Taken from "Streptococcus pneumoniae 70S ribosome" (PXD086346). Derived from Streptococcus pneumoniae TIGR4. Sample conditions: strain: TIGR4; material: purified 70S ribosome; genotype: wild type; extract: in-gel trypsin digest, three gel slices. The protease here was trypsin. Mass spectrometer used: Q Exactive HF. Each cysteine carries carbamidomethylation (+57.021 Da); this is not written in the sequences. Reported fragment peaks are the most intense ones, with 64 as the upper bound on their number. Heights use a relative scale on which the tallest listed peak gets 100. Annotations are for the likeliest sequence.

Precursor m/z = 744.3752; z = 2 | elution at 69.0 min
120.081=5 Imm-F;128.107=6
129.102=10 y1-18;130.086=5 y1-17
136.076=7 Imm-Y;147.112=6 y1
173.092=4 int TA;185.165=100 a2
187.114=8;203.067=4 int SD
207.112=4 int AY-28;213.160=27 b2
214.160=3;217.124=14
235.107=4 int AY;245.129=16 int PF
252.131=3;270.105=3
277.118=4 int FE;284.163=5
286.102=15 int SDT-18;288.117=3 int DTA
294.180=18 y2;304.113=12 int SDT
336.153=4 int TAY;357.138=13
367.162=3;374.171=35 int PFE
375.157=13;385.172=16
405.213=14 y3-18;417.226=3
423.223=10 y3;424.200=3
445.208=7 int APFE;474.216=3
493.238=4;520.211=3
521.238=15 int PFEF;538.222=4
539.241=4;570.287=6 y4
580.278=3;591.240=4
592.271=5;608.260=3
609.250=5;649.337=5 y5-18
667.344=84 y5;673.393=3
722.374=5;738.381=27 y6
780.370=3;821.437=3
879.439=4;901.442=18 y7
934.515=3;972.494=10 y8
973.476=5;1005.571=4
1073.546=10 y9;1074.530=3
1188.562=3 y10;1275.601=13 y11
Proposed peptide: IVSDTAYAPFEFK (99%)
Modifications: none; Calculated mass: 1486.7344 Da; Precursor mass error: +1.0 ppm; Intensity explained: 75%; Bond coverage: 11 of 12; Protein's organism: Streptococcus pneumoniae; Neutral mass: 1486.736 Da; Residues the ladder does not order: I1-V2